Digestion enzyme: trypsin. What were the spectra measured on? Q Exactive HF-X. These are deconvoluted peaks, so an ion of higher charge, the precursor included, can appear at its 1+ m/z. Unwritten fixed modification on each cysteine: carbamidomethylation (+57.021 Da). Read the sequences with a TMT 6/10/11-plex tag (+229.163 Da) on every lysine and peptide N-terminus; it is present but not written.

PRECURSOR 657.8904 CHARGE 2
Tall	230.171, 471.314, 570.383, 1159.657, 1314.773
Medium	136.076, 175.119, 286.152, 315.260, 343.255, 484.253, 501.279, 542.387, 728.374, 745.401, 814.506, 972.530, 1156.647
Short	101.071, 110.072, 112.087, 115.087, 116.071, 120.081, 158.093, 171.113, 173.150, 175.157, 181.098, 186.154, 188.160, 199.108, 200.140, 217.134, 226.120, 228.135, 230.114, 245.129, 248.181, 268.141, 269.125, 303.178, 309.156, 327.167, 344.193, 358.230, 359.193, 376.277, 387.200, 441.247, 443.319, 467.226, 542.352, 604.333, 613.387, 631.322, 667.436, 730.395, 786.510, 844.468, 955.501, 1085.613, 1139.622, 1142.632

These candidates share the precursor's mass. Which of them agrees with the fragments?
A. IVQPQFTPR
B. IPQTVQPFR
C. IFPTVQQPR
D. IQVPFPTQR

Answer: D
Looking at matched b and y ions, we get 6 for A, 3 for B, 3 for C and 11 for D.

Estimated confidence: secure, 99%
Marked peaks:
101.071  Q immonium
112.087  R-NH3 immonium
120.081  F immonium
158.093  y1-NH3
171.113  int. PT-CO
175.119  y1
181.098  int. PT-H2O
199.108  int. PT
200.140  int. QV-CO
217.134  int. PF-CO
228.135  int. QV
230.114  int. TQ
230.171  tag ion
245.129  int. PF
286.152  y2-NH3
303.178  y2
309.156  int. PTQ-H2O
315.260  a1
327.167  int. PTQ
343.255  b1
387.200  y3-NH3
443.319  a2
471.314  b2
484.253  y4-NH3
501.279  y4
542.387  a3
570.383  b3
631.322  y5-NH3
667.436  b4
728.374  y6-NH3
745.401  y6
786.510  a5
814.506  b5
844.468  y7
955.501  y8-NH3
972.530  y8
1314.773  precursor